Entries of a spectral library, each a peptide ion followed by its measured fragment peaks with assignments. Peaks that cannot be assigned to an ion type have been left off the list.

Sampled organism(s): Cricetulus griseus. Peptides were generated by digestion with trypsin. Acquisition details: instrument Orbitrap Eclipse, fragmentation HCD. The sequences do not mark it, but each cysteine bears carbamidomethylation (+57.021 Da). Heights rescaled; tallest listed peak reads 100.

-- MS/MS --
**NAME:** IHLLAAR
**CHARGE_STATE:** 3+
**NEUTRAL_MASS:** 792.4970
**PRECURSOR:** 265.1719
# peak_mz,RA,assignment
86.096,100,immonium L/I
364.234,43,b3
251.150,42,b2
317.192,39,y3
246.156,35,y2
175.119,23,y1
110.071,13,immonium H
158.092,6,y1-NH3
223.155,6,a2
430.273,6,y4
340.714,5,y6++
229.130,5,y2-NH3
477.320,4,b4
115.086,3,internal AA-CO
346.224,3,b3-H2O
143.082,3,internal AA
159.101,3,y3++
336.241,2,a3
300.167,2,y3-NH3
543.362,1,y5
Confidence: 0.99

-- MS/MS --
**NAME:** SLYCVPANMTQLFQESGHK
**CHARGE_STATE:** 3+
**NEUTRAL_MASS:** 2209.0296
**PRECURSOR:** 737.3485
# peak_mz,RA,assignment
794.380,100,y14++
173.128,73,a2
201.123,38,b2
832.398,25,y7
324.101,22,internal YC
1174.571,22,y10
945.471,22,y8
1587.736,21,y14
843.909,17,y15++
1073.522,16,y9
232.110,15,internal CV-CO
283.138,14,internal PAN
785.870,12,y14-NH3++
1419.647,11,y12
428.223,10,y4
785.385,9,y14-H2O++
1305.607,9,y11
169.097,8,internal PA
685.327,8,y6
423.164,8,internal YCV
587.806,7,y10++
1056.503,7,y9-NH3
557.267,7,y5
515.226,7,internal PANMT
773.375,7,b7-H2O
260.104,7,internal CV
623.281,6,b5
414.181,6,internal PANM
242.150,6,internal QL
745.855,6,y13++
341.186,5,y3
364.188,5,b3
Confidence: 0.99